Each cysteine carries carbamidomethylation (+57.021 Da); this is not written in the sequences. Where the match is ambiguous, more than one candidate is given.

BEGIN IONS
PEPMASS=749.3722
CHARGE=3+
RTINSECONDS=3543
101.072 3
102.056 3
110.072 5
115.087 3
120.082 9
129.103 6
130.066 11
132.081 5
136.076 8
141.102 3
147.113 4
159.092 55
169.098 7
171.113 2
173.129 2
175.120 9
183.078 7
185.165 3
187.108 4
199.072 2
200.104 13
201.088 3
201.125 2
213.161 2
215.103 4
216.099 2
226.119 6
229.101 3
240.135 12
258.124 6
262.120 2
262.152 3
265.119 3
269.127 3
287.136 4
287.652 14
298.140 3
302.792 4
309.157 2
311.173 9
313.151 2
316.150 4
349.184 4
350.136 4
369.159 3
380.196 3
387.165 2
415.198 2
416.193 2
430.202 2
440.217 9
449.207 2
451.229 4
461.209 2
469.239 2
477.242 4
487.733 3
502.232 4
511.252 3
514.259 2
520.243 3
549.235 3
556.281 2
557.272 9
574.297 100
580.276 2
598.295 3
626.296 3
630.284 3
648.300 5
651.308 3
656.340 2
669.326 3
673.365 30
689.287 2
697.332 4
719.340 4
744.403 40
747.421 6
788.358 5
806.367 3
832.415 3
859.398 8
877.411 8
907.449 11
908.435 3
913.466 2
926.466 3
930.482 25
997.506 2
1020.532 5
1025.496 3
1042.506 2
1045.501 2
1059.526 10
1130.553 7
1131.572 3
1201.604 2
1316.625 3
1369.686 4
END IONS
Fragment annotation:
- 175.120: y1 +R
- 262.152: y2 +S
- 349.184: y3 +S
- 477.242: y4 +Q
- 574.297: y5 +P
- 287.652: y5 2+
- 673.365: y6 +V
- 744.403: y7 +A
- 930.482: y8 +W
- 1059.526: y9 +E
- 1130.553: y10 +A
- 1201.604: y11 +A
- 1369.686: y13 +PA
- 200.104: b2 +AQ
- 287.136: b3 +S
- 549.235: b5 +FD
- 648.300: b6 +V
- 719.340: b7 +A
- 806.367: b8 +S
- 877.411: b9 +A
- 1045.501: b11 +PA
- 1316.625: b14 +AAE
- 556.281: y5-H2O
- 557.272: y5-NH3
- 656.340: y6-NH3
- 913.466: y8-NH3
- 1042.506: y9-NH3
- 183.078: b2-NH3
- 269.127: b3-H2O
- 416.193: b4-H2O
- 630.284: b6-H2O
- 788.358: b8-H2O
- 859.398: b9-H2O
- 141.102: AP-CO internal
- 169.098: AP internal
- 171.113: VA internal
- 187.108: DV-CO internal
- 201.088: AE internal
- 215.103: DV internal
- 216.099: QS internal
- 226.119: PQ internal
- 240.135: APA internal
- 258.124: WA internal
- 311.173: APAA internal
- 313.151: PQS internal
- 350.136: SFD internal
- 369.159: AEW-H2O internal
- 387.165: AEW internal
- 440.217: PAAAE internal
- 449.207: SFDV internal
- 626.296: PAAAEW internal
- 101.072: imm. Q
- 102.056: imm. E
- 120.082: imm. F
- 159.092: imm. W
Rank 1: AQSFDVASAPAAAEWAVPQSSR, 99%
Formula: C98H148N28O33; Precursor error: +8.2 ppm; Cleavages seen: 18 of 21; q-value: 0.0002; Source protein: Intersectin-1 (Itsn1, Q9WVE9); Neutral mass: 2245.095 Da; Residues the ladder does not order: A1-Q2, F4-D5, P10-A11

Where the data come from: Organisms in this study: Mus musculus and Rattus norvegicus. The peptides result from digestion with trypsin. MS2 fragmentation method: HCD.